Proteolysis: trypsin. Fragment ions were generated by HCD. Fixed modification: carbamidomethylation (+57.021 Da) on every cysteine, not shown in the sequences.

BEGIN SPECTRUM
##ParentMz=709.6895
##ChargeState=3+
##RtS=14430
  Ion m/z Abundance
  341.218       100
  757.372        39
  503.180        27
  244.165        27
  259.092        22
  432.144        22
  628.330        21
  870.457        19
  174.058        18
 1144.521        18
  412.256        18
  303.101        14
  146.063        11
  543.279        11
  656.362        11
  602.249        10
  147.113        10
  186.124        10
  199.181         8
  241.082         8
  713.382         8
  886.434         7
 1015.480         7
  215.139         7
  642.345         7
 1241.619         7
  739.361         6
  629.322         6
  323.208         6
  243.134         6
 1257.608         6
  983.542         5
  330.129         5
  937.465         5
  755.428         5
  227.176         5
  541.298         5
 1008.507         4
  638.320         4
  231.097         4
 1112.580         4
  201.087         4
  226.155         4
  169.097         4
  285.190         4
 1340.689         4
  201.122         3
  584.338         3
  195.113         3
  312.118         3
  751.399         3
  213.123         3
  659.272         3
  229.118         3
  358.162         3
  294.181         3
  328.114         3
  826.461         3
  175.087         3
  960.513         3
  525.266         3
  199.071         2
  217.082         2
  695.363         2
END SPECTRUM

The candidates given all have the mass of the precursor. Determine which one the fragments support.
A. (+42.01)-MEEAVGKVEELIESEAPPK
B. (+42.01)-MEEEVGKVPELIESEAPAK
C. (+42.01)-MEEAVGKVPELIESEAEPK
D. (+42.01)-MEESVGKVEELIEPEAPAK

Choice A ((+42.01)-MEEAVGKVEELIESEAPPK).

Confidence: very strong
Peak identities: {"146.06": "a1", "147.11": "y1", "169.10": "internal-AP", "174.06": "b1", "186.12": "internal-GK", "195.11": "internal-PP", "199.07": "internal-ES-H2O", "199.18": "internal-LI-CO", "201.09": "internal-EA", "201.12": "internal-VE-CO", "215.14": "internal-EL-CO", "217.08": "internal-ES", "226.16": "y2-H2O", "227.18": "internal-LI", "229.12": "internal-VE", "231.10": "internal-EE-CO", "241.08": "internal-EE-H2O", "243.13": "internal-EL", "244.17": "y2", "259.09": "internal-EE", "285.19": "internal-VGK", "303.10": "b2", "312.12": "internal-EEA-H2O", "323.21": "y3-H2O", "330.13": "internal-EEA", "341.22": "y3", "358.16": "internal-VEE", "412.26": "y4", "432.14": "b3", "503.18": "b4", "541.30": "y5", "602.25": "b5", "628.33": "y6", "659.27": "b6", "739.36": "y7-H2O", "757.37": "y7", "870.46": "y8", "886.43": "b8", "983.54": "y9", "1015.48": "b9", "1112.58": "y10", "1144.52": "b10", "1241.62": "y11", "1257.61": "b11", "1340.69": "y12"}